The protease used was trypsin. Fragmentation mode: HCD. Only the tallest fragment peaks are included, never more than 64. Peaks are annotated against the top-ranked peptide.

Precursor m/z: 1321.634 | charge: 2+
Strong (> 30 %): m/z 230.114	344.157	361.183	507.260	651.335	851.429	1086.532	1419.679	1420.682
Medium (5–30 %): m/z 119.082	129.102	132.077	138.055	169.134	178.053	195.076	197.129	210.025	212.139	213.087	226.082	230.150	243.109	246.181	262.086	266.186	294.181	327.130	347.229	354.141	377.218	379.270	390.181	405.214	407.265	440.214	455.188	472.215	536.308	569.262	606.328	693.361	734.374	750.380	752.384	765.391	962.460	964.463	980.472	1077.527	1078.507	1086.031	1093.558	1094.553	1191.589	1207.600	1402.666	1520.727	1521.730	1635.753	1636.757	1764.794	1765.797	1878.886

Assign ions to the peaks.
* 169.134 = PV-CO internal
* 197.129 = PV internal
* 212.139 = TK-H2O internal
* 213.087 = b2-NH3
* 230.114 = b2
* 230.150 = TK internal
* 243.109 = QN internal
* 246.181 = y2
* 262.086 = C(cam)T internal
* 294.181 = PPV internal
* 327.130 = b3-NH3
* 344.157 = b3
* 347.229 = y3
* 390.181 = C(cam)TK internal
* 407.265 = PPVL internal
* 440.214 = PDNI internal
* 455.188 = b4-NH3
* 472.215 = b4
* 507.260 = y4
* 536.308 = PPVLE internal
* 569.262 = b5
* 606.328 = y5
* 651.335 = PPVLED internal
* 693.361 = y6
* 750.380 = y7
* 765.391 = b7
* 851.429 = y8
* 962.460 = y9-H2O
* 980.472 = y9
* 1077.527 = y20-NH3++
* 1086.031 = y20++
* 1093.558 = y10
* 1094.553 = y10 isotope
* 1207.600 = y11
* 1419.679 = y13
* 1420.682 = y13 isotope
* 1520.727 = y14
* 1521.730 = y14 isotope
* 1635.753 = y15
* 1636.757 = y15 isotope
* 1764.794 = y16
* 1765.797 = y16 isotope

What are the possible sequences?
TQNQPPVLEDTPDNIETGSVC(cam)TKV (high, 99%)

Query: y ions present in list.
y2, y3, y4, y5, y6, y7, y8, y9, y10, y11, y13, y14, y15, y16 and y20.

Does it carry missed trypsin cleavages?
Total missed: 1 (after K23).

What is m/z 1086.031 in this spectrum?
The peak at m/z 1086.031 is assigned to y20++, which represents the last 20 residues (PPVLEDTPDNIETGSVCTKV), charge 2+.

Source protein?
Solute carrier family 23 member 1 (Slc23a1, Q9Z2J0, Mus musculus), residues 582 to 605.